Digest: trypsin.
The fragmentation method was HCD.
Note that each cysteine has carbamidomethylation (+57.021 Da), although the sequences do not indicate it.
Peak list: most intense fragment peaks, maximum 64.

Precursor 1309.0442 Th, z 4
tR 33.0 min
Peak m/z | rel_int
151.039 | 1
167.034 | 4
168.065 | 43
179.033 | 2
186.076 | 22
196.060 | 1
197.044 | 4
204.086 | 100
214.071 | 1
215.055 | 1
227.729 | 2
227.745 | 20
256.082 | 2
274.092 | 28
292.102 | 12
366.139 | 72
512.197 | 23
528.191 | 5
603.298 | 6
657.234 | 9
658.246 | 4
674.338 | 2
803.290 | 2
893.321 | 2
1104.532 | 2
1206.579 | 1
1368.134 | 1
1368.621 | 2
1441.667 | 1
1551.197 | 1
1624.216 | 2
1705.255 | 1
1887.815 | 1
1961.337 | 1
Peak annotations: -
Rank 1: none found